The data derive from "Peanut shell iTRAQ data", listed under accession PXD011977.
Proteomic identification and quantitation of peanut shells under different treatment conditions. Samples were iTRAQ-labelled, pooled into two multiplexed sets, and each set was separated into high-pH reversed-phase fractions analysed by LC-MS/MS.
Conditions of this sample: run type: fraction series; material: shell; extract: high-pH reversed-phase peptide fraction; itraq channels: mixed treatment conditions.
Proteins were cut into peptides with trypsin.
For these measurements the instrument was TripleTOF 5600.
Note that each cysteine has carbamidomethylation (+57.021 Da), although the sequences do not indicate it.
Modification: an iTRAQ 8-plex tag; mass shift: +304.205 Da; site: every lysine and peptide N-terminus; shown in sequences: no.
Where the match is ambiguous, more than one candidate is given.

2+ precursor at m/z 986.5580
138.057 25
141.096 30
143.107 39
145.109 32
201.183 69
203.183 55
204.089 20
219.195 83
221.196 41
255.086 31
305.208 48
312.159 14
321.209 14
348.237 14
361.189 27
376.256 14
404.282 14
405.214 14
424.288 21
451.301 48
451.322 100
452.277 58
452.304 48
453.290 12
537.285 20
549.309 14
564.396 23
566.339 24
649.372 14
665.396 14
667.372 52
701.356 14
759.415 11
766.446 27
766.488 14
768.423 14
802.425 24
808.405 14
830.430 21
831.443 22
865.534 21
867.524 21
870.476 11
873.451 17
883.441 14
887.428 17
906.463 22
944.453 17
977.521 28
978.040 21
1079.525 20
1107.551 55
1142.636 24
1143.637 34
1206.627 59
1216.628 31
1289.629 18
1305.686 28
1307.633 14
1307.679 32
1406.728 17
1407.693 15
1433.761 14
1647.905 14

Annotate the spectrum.
- y(1), 451.322
- b(8), 1206.627
- b(1), 452.277
- b(7), 1107.551
- b(3), 667.372
- b(9), 1307.679
- y(9), 1305.686
- precursor-H2O²⁺, 977.521
- y(4), 766.446
- y(8), 1142.636
- y(2), 566.339
- y(5), 865.534
- precursor-NH3²⁺, 978.040
- a(1), 424.288
- b(4), 830.430
- b(9)-H2O, 1289.629
- b(10), 1406.728
- y(10), 1433.761
- y(2)-NH3, 549.309
- b(3)-H2O, 649.372

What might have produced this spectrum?
FSQYGGYVTVDK, near certain

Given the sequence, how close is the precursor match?
theoretical_mz=986.5354; error=+22.9 ppm.

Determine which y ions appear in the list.
y1, y2, y4, y5, y8, y9 and y10.